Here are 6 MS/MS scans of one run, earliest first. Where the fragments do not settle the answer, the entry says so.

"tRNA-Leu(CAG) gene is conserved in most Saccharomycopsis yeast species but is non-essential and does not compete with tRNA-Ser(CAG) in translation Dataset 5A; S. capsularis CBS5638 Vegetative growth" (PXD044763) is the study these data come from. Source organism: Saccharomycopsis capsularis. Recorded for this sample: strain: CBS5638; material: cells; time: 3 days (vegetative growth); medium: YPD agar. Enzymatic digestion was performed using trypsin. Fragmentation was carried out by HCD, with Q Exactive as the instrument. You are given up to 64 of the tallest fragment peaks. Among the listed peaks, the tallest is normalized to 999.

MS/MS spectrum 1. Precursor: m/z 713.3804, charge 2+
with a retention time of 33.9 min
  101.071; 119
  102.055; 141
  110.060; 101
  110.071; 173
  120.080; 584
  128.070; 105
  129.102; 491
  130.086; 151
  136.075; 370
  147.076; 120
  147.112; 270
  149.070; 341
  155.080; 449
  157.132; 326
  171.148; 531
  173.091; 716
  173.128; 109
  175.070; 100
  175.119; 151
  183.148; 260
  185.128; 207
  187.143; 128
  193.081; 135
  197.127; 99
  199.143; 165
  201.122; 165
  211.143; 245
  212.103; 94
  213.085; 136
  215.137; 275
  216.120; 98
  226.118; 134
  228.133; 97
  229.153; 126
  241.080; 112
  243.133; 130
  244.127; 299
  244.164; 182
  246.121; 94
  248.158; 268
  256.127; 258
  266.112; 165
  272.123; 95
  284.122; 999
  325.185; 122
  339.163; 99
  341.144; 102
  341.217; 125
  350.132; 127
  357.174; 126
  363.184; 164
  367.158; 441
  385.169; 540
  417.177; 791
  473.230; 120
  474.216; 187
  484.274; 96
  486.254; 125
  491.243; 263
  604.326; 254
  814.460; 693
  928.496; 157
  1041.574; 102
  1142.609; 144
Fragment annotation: y1 +K at 147.112; y2 +T at 248.158; y3 +D at 363.184; y4 +Q at 491.243; y5 +I at 604.326; y7 +PI at 814.460; y8 +N at 928.496; b2 +[Delta:H(2)C(2)]-EQ at 284.122; b3 +T at 385.169; y1-18 at 129.102; y1-17 at 130.086; y4-18 at 473.230; y4-17 at 474.216; b2-18 at 266.112; b3-18 at 367.158; a1 at 128.070; a2 at 256.127; a3 at 357.174; internal LNP at 325.185; Imm-Q at 101.071; Imm-E at 102.055
Ranked matches:
1. [Delta:H(2)C(2)]-EQTLNPIIQDTK: 0.85
Modifications: an acetaldehyde adduct on the N-terminus
Cleavages seen: 9 of 11
Measured neutral mass: 1424.746 Da

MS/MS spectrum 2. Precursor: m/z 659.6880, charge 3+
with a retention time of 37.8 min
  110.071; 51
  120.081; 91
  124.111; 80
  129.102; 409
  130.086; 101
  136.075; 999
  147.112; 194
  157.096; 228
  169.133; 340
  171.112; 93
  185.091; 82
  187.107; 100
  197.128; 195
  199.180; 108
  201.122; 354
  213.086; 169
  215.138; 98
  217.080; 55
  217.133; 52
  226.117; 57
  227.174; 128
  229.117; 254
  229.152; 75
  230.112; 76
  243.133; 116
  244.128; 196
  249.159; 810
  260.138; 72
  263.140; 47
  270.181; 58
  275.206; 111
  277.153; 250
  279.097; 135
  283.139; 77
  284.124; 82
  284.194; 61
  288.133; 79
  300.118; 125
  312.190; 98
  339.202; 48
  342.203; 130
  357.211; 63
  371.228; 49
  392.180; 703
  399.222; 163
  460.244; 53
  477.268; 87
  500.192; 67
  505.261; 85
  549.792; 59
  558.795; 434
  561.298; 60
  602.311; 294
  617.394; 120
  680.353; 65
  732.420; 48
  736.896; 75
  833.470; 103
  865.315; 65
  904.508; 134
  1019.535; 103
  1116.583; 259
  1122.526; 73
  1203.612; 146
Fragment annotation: -
Ranked matches: no peptide assigned
Measured neutral mass: 1976.042 Da

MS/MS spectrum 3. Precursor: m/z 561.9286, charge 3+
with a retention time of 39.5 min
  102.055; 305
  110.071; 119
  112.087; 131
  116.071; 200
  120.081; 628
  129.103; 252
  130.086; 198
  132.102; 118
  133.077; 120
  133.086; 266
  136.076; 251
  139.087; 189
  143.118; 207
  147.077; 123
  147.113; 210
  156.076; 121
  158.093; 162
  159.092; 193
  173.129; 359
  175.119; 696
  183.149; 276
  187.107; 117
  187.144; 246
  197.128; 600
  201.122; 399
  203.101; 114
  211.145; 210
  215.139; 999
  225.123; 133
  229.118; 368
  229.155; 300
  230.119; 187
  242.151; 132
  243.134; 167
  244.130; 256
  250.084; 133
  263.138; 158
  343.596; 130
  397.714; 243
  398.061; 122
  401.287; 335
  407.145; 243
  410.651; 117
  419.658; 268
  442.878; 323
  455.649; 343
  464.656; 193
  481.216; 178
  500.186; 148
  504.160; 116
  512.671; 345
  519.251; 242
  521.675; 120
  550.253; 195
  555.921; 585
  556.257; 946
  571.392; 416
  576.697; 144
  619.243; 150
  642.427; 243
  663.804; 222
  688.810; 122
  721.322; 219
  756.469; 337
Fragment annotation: y1 +R at 175.119; y3 +LL at 401.287; y5 +GI at 571.392; y6 +A at 642.427; y7 +N at 756.469; y10^2+ +AGD[Cation:K] at 519.251; y13^2+ +SAM at 663.804; y13^3+ at 442.878; y14^2+ +D at 721.322; y14^3+ at 481.216; b2 +EL at 243.134; y1-17 at 158.093; b2-18 at 225.123; a1 at 102.055; a2 at 215.139; parent-18^3+ at 555.921; parent-17^3+ at 556.257; internal AGI at 242.151; Imm-R-17 at 112.087
Ranked matches:
1. ELDSAMAGDNAGILLR + a potassium ion in place of a proton (+37.956 Da) (site open): 0.90
Measured neutral mass: 1682.764 Da

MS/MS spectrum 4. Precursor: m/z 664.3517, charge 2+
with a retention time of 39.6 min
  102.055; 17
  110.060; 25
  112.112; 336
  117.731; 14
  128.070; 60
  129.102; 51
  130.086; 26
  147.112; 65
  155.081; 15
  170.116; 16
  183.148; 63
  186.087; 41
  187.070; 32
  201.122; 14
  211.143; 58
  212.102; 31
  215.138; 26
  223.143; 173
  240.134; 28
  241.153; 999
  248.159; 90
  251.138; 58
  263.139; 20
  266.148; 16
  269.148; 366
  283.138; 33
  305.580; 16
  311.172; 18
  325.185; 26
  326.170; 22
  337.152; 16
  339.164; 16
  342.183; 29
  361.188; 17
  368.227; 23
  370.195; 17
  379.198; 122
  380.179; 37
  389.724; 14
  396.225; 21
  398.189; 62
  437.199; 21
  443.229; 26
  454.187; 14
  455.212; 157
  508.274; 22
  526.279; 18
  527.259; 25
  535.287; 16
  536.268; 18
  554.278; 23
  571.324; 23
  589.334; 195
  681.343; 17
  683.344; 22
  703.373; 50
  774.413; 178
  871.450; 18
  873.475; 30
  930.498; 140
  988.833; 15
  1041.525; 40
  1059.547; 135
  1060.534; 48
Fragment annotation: y1 +K at 147.112; y2 +T at 248.159; y3 +M at 379.198; y5 +PI at 589.334; y6 +N at 703.373; y7 +A at 774.413; y8 +V at 873.475; y9 +G at 930.498; y10 +E at 1059.547; b2 +[Delta:H(2)C(2)]-EL at 269.148; b3 +E at 398.189; b4 +G at 455.212; b5 +V at 554.278; y1-18 at 129.102; y1-17 at 130.086; y3-18 at 361.188; y5-18 at 571.324; y10-18 at 1041.525; b2-18 at 251.138; b3-18 at 380.179; b4-18 at 437.199; b5-18 at 536.268; a1 at 128.070; a2 at 241.153; a3 at 370.195; internal PI-28 at 183.148; internal AN at 186.087; internal EG at 187.070; internal PI at 211.143; internal NP at 212.102; internal ANP at 283.138; internal NPI at 325.185; internal PIM at 342.183; internal PIMT at 443.229; Imm-E at 102.055
Ranked matches:
1. [Delta:H(2)C(2)]-ELEGVANPIMTK: 0.80
Measured neutral mass: 1326.689 Da

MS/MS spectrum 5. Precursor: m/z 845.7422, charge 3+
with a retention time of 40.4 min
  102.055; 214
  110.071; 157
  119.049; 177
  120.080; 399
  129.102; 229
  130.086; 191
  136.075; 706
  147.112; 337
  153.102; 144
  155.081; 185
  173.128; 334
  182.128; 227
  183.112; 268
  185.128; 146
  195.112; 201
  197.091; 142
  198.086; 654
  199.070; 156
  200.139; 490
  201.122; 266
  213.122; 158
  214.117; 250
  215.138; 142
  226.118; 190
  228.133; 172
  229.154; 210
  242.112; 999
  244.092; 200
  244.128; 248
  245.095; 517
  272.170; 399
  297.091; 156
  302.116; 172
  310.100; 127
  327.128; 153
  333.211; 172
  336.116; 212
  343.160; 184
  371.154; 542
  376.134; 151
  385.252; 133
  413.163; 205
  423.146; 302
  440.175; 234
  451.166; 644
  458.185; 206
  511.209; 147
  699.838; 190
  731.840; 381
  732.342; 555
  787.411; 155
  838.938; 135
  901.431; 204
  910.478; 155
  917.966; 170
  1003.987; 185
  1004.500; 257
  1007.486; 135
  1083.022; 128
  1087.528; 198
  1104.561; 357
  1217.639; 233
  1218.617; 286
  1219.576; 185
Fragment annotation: y1 +K at 147.112; y3 +SV at 333.211; y8 at 910.478; y10 +GH at 1104.561; y11 +L at 1217.639; y16^2+ at 838.938; y18^2+ +GT at 917.966; y20^2+ +GD at 1003.987; y22^2+ +SA at 1083.022; b2 +[Delta:H(2)C(2)]-TN at 242.112; b3 +E at 371.154; b4 +S at 458.185; y1-18 at 129.102; y1-17 at 130.086; y2-17 at 229.154; y10-17 at 1087.528; b4-18 at 440.175; b5-18 at 511.209; a2 at 214.117; a3 at 343.160; internal AGD at 244.092; Imm-E at 102.055; Imm-H at 110.071; Imm-F at 120.080
Ranked matches:
1. [Delta:H(2)C(2)]-TNESAGDGTTSATVLGHSIFTESVK: 0.40
Measured neutral mass: 2534.205 Da

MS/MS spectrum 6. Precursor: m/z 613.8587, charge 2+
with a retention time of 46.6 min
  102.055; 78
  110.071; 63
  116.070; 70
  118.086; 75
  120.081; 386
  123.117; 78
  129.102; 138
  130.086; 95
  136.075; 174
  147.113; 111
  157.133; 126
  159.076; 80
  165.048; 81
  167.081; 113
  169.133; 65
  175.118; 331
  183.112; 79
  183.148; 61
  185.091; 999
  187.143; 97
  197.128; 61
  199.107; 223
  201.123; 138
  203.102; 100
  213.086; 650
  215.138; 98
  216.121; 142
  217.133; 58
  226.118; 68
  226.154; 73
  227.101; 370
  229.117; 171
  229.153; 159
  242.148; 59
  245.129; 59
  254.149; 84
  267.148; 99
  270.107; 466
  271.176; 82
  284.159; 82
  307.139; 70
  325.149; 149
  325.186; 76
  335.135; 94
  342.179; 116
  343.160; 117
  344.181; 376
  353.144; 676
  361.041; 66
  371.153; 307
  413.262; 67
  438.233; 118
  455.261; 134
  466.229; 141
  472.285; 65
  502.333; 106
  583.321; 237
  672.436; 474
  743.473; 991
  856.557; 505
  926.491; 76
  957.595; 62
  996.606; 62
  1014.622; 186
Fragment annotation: y1 +R at 175.118; y4 +TIL at 502.333; y6 +GL at 672.436; y7 +A at 743.473; y8 +I at 856.557; y9 +T at 957.595; y10 +G at 1014.622; b2 +[Delta:H(2)C(2)]-DA at 213.086; b3 +G at 270.107; b4 +T at 371.153; y2-17 at 271.176; y10-18 at 996.606; b4-18 at 353.144; b5-18 at 466.229; a2 at 185.091; a4 at 343.160; internal GT at 159.076; internal TI-28 at 187.143; internal TI-18 at 197.128; internal TI at 215.138; internal IAG at 242.148
Ranked matches:
1. [Delta:H(2)C(2)]-DAGTIAGLTILR: 0.85
Modifications: an acetaldehyde adduct on the N-terminus
Cleavages seen: 7 of 11
Measured neutral mass: 1225.703 Da